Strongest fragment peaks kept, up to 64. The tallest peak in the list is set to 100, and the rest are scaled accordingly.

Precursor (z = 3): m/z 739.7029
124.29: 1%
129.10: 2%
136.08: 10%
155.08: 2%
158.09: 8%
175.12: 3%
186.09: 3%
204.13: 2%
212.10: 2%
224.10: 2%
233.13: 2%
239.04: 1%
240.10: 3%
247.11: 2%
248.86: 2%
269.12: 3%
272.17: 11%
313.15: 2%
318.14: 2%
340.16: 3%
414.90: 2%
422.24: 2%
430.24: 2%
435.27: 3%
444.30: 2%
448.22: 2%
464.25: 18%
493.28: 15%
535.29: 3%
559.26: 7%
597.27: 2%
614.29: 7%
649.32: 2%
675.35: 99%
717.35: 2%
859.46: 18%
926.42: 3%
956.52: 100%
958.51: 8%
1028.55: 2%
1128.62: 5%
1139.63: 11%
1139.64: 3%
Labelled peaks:
204.13 → y2
464.25 → y4
535.29 → y5
859.46 → y8
430.24 → y8 2+
956.52 → y9
1128.62 → y11
186.09 → b2
614.29 → b7
926.42 → b11
129.10 → y1-H2O
269.12 → b3-H2O
340.16 → b4-H2O
597.27 → b7-NH3
158.09 → a2
155.08 → PG internal
212.10 → PN internal
313.15 → PGSA internal
318.14 → PYG internal
422.24 → PPNL internal
493.28 → PPNLA internal
136.08 → imm. Y
Best candidate: NATAGAQPGSAYTAPPNLAPYGK
Confidence: very likely, 90%
Modified residues: none
Elemental formula: C98H149N27O32
Theoretical neutral mass: 2216.0862 Da
Precursor neutral mass: 2216.087 Da

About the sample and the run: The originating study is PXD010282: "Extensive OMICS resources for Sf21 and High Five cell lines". The study covers Spodoptera frugiperda and Trichoplusia ni. Sample conditions: strain: High Five; material: cells; extract: tryptic peptides, high pH reversed-phase prefractionated; method: MaxQuant Andromeda peak list, HCD FTMS. For digestion, trypsin was used. Where isotope peaks gave a fragment's charge, it was converted to its singly charged m/z.